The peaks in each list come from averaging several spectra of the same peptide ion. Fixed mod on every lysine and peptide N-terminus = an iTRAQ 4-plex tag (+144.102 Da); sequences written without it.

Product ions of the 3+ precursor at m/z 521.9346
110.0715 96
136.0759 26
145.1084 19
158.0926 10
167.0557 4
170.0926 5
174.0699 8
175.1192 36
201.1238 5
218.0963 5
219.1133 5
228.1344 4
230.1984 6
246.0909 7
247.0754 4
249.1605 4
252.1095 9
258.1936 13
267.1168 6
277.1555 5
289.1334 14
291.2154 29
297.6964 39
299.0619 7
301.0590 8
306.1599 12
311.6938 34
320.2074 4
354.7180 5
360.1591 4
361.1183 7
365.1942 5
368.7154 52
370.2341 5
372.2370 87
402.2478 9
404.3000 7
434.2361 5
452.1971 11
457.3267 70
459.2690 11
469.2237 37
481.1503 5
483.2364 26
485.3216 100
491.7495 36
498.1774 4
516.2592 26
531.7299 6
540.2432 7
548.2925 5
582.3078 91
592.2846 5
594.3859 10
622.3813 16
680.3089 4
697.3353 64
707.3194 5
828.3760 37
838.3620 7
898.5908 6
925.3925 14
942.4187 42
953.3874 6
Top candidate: INIHNMDLYMR (0.99)
PTMs: only the fixed ones
Chemical formula: C65[13C]3H110N19[15N]O18S2
Calculated mass: 1562.7819 Da
Intensity explained: 85%
Cleavages seen: 10 of 10
Residues whose order the peaks leave open: none
Peak identities:
110.0715 → H immonium
136.0759 → Y immonium
145.1084 → tag ion
158.0926 → y1-NH3
175.1192 → y1
218.0963 → internal NM-CO
228.1344 → internal NI
230.1984 → a1
246.0909 → internal NM
247.0754 → internal MD
249.1605 → internal LY-CO
252.1095 → internal HN
258.1936 → b1
277.1555 → internal LY
289.1334 → y2-NH3
306.1599 → y2
311.6938 → b4++
360.1591 → internal MDL
361.1183 → internal NMD
365.1942 → internal NIH
368.7154 → b5++
372.2370 → b2
434.2361 → b6++
452.1971 → y3-NH3
457.3267 → a3
469.2237 → y3
483.2364 → b7-NH3++
485.3216 → b3
491.7495 → b7++
498.1774 → internal HNMD
516.2592 → p-NH3+++
531.7299 → y8-NH3++
540.2432 → y8++
548.2925 → b8++
582.3078 → y4
594.3859 → a4
622.3813 → b4
680.3089 → y5-NH3
697.3353 → y5
828.3760 → y6
925.3925 → y7-NH3
942.4187 → y7

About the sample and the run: Taxon: Plasmodium falciparum. Fragmented by HCD.